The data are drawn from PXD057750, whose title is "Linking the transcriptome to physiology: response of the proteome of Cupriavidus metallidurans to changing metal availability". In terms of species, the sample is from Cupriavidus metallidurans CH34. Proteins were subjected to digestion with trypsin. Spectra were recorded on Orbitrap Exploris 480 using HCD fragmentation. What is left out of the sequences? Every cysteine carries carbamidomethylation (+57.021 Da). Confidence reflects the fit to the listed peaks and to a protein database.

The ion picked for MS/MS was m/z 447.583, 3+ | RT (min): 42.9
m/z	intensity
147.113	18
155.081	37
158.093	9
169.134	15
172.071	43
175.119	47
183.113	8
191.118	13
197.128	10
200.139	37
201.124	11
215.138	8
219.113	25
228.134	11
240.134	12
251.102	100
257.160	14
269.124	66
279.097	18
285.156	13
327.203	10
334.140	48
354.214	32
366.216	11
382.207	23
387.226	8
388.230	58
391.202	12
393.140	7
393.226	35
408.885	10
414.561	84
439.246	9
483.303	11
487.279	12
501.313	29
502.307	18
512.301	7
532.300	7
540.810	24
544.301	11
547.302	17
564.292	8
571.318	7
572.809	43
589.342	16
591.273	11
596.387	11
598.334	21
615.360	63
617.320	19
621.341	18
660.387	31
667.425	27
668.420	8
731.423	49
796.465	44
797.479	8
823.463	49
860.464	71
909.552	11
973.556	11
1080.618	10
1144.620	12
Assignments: 147.113 [y1] | 169.134 [a2] | 197.128 [b2] | 269.124 [int(PGN)] | 285.156 [int(GNI)] | 327.203 [y3-CH4SO] | 366.216 [y6(2+)] | 382.207 [int(PGNI)] | 391.202 [y3] | 414.561 [y11(3+)] | 483.303 [y4-CH4SO] | 487.279 [y8(2+)] | 512.301 [y9-CH4SO(2+)] | 540.810 [y10-CH4SO(2+)] | 544.301 [y9(2+)] | 547.302 [y4] | 564.292 [y10-NH3(2+)] | 572.809 [y10(2+)] | 589.342 [y11-CH4SO(2+)] | 596.387 [y5-CH4SO] | 621.341 [y11(2+)] | 660.387 [y5] | 667.425 [y6-CH4SO] | 731.423 [y6] | 796.465 [y7-CH4SO] | 860.464 [y7] | 909.552 [y8-CH4SO] | 973.556 [y8] | 1080.618 [y10-CH4SO] | 1144.620 [y10]
Call: VPGNIEAIRPM[+15.9949]K
Probability: 0.99
Next best: none found
Chemical formula: C58H101N17O17S | Explained intensity: 46% | Backbone bonds with an ion: 10 of 11 | Source protein: Cell shape-determining protein MreB (mreB, Q1LSD9) | Residues: 67-78